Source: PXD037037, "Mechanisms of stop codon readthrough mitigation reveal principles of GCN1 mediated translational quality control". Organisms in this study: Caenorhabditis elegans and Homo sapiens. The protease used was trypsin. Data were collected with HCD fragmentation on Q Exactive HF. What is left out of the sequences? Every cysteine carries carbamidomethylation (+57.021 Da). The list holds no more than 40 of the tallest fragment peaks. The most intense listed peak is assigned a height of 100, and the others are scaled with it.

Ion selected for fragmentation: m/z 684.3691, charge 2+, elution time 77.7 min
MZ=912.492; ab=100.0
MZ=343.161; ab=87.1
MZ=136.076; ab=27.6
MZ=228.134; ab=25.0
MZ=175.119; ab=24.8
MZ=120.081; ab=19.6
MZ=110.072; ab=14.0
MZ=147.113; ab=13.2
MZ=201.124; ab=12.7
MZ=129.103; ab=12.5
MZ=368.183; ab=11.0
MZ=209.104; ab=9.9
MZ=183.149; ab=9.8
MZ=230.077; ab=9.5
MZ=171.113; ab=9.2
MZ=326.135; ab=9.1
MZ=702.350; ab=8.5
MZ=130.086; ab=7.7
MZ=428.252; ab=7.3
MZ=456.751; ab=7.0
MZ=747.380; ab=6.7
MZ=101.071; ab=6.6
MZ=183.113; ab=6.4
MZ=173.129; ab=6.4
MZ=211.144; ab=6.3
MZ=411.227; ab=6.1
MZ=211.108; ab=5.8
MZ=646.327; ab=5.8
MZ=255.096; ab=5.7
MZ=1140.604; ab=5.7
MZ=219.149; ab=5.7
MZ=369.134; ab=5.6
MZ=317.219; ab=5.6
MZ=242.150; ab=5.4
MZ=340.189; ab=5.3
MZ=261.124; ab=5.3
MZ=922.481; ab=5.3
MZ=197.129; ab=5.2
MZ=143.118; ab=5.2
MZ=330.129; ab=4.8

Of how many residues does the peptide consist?
12 residues in total.

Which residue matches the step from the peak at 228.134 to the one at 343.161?
The separation is 115.027, consistent with aspartate (D) at residue mass 115.027.

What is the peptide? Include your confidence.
{"LNDIPIQQAAER": "99%"}

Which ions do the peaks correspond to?
mz,ion
175.119,y(1) +R
702.350,y(6)
912.492,y(8) +PI
456.751,y(8)++
1140.604,y(10) +DI
228.134,b(2) +LN
343.161,b(3) +D
211.108,b(2)-NH3
326.135,b(3)-NH3
183.149,internal IP-CO
211.144,internal IP
230.077,internal ND
242.150,internal IQ
101.071,imm. Q

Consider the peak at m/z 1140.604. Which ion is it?
The peak at m/z 1140.604 comes from y(10), that is, the last 10 residues (DIPIQQAAER), charge 1+.

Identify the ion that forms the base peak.
m/z 912.492 is identified as y(8), representing the last 8 residues (PIQQAAER), charge 1+.